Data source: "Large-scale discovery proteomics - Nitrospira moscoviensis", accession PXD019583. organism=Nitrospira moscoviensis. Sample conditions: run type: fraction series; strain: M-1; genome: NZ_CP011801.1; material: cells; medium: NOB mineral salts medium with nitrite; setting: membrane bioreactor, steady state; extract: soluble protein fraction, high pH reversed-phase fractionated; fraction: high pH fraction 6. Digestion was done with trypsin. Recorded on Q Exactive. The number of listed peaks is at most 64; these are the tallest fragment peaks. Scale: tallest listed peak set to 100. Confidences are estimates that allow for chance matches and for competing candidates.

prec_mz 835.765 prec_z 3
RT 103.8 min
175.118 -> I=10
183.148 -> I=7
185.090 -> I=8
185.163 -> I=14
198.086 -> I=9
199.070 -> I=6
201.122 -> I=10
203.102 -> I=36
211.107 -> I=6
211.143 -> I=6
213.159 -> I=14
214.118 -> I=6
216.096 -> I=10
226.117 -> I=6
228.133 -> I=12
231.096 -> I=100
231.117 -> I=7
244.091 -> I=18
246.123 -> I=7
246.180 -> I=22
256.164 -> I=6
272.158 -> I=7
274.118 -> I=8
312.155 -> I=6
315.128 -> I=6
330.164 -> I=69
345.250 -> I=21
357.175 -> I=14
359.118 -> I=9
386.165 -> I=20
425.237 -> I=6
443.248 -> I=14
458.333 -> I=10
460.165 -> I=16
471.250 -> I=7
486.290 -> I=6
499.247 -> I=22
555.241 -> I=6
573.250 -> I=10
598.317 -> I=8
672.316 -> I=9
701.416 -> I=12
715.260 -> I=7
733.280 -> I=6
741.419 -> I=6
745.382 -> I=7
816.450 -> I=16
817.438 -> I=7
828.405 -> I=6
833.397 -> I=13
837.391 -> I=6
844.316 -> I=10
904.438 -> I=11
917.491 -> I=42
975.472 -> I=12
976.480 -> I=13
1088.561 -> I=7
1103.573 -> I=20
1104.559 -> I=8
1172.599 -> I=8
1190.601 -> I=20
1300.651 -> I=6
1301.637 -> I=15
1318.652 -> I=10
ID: TEVLFN(deam)GAAALVQSWTDNEIVVK
Confidence: 95%
Calculated mass: 2504.2799 Da; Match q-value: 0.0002; Observed mass: 2504.273 Da; Order taken from the database: T1-E2, F5-A8, N18-E19, V22-K23
Annotation: b2 at 231.096; b3 at 330.164; y8 at 917.491; a2 at 203.102; y2 at 246.180; y3 at 345.250; y10 at 1190.601; y9 at 1103.573; int NE at 244.091; y7 at 816.450; int TDNE at 460.165; y11-NH3 at 1301.637; int NEI at 357.175; int VL-CO at 185.163; int VL at 213.159; b4 at 443.248; b8 at 833.397; b10 isotope at 976.480; b10 at 975.472; int VQ at 228.133; y6 at 701.416; b9 at 904.438; y11 at 1318.652; int QS at 216.096; y4 at 458.333; int DNE at 359.118; int QS-H2O at 198.086; int SW at 274.118; y10-H2O at 1172.599; b11 at 1088.561; int SW-CO at 246.123; int AAL at 256.164; int AAA at 214.118; b3-H2O at 312.155; y11-H2O at 1300.651; b4-H2O at 425.237; int N(deam)GAA at 315.128